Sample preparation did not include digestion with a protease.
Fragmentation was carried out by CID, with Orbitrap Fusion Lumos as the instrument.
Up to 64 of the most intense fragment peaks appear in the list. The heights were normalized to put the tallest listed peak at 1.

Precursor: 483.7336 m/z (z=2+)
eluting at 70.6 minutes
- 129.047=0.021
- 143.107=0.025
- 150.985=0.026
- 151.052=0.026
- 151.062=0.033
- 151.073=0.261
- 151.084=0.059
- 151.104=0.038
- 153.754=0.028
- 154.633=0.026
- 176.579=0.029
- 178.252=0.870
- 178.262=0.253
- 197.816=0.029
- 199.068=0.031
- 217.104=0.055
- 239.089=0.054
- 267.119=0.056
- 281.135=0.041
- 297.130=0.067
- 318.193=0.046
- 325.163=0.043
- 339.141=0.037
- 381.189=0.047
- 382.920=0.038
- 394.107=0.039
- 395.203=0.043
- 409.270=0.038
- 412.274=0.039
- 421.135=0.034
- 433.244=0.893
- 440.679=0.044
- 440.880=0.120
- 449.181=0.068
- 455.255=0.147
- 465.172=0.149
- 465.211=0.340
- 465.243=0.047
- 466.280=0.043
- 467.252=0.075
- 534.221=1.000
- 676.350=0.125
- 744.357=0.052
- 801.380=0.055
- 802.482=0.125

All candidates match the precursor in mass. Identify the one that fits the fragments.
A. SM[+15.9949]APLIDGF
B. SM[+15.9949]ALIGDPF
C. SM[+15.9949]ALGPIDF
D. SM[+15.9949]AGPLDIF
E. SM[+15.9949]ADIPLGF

E: SM[+15.9949]ADIPLGF.

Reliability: 0.85
Assigned peaks: 534.22 = b5, 433.24 = y4, 801.38 = b8, 744.36 = b7, 421.14 = b4